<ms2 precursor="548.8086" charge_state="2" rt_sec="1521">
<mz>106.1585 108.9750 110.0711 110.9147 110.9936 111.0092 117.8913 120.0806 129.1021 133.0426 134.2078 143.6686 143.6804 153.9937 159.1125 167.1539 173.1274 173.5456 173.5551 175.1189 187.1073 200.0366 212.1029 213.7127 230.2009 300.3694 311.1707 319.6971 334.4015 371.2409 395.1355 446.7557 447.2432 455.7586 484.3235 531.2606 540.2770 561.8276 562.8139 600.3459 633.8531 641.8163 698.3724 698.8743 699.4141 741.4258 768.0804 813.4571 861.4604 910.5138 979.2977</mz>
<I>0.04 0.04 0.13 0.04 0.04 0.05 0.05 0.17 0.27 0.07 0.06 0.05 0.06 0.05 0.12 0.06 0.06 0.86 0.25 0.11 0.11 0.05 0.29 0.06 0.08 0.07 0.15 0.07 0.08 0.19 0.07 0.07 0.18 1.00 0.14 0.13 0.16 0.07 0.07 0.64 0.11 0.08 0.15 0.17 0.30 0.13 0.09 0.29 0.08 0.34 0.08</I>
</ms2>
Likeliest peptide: VSPNVTQPVR
Confidence: 99%
Modifications: none
Formula: C47H81N15O15
Intensity explained: 49%
From protein: Polynucleotide 5'-hydroxyl-kinase NOL9 (Nol9, Q3TZX8)
Location: 127-136
Order taken from the database: V1-S2, T6-Q7, P8-V9
Marked peaks: 159.1125 a(2) | 175.1189 y(1) | 187.1073 b(2) | 212.1029 internal-PN | 311.1707 internal-PNV | 371.2409 y(3) | 446.7557 y(8)-H2O²⁺ | 447.2432 y(8)-NH3²⁺ | 455.7586 y(8)²⁺ | 540.2770 internal-PNVTQ | 600.3459 y(5) | 699.4141 y(6) | 813.4571 y(7) | 910.5138 y(8)

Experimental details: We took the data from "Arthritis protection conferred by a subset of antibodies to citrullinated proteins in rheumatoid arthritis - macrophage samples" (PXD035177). The origin of the sample is Mus musculus. Experimental condition: material: macrophage protein extract; treatment: LPS stimulation overnight; dose: 500 ng/ml LPS; extract: immunoprecipitation with biotinylated monoclonal antibody. Protease used: trypsin. Fragment spectra were generated by HCD and measured on Orbitrap Fusion Lumos.